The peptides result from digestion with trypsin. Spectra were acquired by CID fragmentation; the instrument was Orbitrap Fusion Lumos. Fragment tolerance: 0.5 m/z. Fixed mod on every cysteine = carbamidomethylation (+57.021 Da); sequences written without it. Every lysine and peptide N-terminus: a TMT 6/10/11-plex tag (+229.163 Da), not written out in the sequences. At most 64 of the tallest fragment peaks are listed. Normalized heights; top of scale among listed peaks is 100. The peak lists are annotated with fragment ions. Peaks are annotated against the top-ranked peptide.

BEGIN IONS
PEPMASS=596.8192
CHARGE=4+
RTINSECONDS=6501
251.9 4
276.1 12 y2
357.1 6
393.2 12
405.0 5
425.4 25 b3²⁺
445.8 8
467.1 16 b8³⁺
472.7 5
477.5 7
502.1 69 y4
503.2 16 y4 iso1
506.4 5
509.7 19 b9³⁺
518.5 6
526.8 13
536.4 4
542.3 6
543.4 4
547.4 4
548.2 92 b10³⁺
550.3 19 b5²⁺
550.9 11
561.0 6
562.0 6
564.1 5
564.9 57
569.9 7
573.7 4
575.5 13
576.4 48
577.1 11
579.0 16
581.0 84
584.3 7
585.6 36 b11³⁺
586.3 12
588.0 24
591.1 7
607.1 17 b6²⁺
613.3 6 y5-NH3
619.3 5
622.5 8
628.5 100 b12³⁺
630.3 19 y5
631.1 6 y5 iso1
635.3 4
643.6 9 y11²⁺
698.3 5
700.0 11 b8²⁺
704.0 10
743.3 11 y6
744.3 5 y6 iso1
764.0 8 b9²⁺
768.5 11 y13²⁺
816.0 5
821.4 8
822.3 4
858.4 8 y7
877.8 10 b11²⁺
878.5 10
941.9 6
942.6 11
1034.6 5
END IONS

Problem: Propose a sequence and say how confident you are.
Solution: M(+15.99)KDLHLGEQDLQPETR, probability 99%

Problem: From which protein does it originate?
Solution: Sulfotransferase 1C1 (Sult1c1, P50237), residues 6 to 21; number of other genes with the same peptide: 1.